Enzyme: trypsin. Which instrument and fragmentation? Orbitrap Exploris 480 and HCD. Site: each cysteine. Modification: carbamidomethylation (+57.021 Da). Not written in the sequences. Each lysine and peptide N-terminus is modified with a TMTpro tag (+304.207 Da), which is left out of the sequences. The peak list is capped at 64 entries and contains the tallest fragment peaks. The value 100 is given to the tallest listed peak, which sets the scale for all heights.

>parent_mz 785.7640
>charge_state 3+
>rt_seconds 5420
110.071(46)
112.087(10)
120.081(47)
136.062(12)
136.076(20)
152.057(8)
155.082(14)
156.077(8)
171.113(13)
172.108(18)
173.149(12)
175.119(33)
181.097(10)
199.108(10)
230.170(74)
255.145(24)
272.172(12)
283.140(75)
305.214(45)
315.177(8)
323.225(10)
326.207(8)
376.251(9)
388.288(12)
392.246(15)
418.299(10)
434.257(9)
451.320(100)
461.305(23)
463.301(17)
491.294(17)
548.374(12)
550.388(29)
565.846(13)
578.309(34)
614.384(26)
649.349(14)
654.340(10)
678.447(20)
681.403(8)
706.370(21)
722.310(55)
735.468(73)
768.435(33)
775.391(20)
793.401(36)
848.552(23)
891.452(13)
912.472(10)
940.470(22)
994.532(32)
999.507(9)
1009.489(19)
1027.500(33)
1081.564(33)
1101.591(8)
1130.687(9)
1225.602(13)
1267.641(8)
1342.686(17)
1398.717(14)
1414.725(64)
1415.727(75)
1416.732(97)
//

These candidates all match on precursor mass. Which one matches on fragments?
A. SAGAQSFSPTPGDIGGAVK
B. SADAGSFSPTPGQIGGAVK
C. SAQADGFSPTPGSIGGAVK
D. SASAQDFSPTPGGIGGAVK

B
Compare the matched b and y ions: 6 for A, 15 for B, 6 for C and 6 for D.

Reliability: 99%
Ion assignments: 120.081 immonium F, 283.140 PGQ internal, 305.214 whole tag, 392.246 b1, 451.320 y1, 550.388 y2, 565.846 y9++, 578.309 b3, 649.349 b4, 678.447 y4, 706.370 b5, 735.468 y5, 775.391 b6-H2O, 793.401 b6, 848.552 y6, 912.472 a7, 940.470 b7, 999.507 a8, 1009.489 b8-H2O, 1027.500 b8, 1130.687 y9, 1225.602 b10